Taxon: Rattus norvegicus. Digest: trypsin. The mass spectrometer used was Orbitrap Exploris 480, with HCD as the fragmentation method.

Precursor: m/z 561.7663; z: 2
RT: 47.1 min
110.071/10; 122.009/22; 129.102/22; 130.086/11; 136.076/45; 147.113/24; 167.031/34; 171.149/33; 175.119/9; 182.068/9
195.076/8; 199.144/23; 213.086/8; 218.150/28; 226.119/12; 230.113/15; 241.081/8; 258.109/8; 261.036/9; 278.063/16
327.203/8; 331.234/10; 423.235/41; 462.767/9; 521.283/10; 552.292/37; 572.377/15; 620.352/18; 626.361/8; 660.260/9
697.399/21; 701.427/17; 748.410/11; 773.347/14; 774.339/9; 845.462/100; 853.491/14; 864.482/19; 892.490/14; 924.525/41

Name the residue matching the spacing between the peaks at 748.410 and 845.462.
The spacing of 97.052 matches proline (P), whose residue mass is 97.053.

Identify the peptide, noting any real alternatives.
1. C[Methylthio]QPQVQAFR, high

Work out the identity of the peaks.
- 122.009: a1
- 175.119: y1
- 261.036: b2-NH3
- 278.063: b2
- 423.235: y7++
- 521.283: y4
- 620.352: y5
- 748.410: y6
- 845.462: y7

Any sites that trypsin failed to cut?
No missed cleavages.

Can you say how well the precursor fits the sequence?
Calc. m/z 561.7628, error +6.3 ppm.

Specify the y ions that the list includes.
y1, y4, y5, y6 and y7.

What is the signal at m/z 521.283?
The peak at m/z 521.283 is y4: the last 4 residues (QAFR), charge 1+.